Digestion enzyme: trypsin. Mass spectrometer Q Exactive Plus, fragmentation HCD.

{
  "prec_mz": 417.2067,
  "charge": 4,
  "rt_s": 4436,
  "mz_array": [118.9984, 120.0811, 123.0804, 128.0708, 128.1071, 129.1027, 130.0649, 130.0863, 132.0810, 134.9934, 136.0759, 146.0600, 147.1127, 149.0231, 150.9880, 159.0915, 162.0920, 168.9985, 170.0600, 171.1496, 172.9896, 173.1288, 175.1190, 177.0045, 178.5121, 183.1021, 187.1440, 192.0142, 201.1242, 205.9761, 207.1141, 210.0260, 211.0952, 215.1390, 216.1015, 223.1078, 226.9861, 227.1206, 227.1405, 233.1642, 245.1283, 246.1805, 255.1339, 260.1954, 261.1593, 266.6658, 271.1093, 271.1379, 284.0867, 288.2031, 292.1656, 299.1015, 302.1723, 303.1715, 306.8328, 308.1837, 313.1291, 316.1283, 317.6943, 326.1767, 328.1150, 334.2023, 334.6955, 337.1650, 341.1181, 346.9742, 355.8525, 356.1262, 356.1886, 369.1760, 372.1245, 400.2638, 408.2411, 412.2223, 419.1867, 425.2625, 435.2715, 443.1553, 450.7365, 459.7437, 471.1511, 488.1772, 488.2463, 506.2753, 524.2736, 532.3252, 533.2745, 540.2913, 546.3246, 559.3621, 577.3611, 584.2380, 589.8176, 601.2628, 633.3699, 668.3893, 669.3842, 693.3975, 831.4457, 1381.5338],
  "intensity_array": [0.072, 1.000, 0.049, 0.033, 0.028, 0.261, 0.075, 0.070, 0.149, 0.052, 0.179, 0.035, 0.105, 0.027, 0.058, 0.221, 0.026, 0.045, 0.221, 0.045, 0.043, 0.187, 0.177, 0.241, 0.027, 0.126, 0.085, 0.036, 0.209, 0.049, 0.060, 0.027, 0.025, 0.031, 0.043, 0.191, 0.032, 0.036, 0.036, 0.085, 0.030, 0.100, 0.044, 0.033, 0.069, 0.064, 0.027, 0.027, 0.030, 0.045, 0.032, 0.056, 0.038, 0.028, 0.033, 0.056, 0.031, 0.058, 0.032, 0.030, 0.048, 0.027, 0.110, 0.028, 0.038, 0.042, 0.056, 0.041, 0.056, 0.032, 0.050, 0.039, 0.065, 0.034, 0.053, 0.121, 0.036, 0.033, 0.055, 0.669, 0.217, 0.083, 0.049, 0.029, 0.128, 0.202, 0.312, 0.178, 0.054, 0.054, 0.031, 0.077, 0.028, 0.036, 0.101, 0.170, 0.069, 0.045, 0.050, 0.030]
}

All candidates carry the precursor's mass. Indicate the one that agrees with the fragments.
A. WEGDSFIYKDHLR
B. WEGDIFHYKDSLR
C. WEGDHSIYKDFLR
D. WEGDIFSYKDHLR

Result: D, WEGDIFSYKDHLR.

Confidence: near certain, 99%
Interpreted peaks: 175.1190 y1, 288.2031 y2, 425.2625 y3, 540.2913 y4, 668.3893 y5, 334.6955 y5++, 831.4457 y6, 459.7437 y7++, 306.8328 y7+++, 533.2745 y8++, 355.8525 y8+++, 589.8176 y9++, 316.1283 b2, 488.1772 b4, 601.2628 b5, 408.2411 y3-NH3, 450.7365 y7-H2O++, 524.2736 y8-H2O++, 233.1642 internal IF-CO, 261.1593 internal IF, 292.1656 internal YK, 120.0811 imm F, 136.0759 imm Y, 159.0915 imm W, 356.1886 y8+++ 13C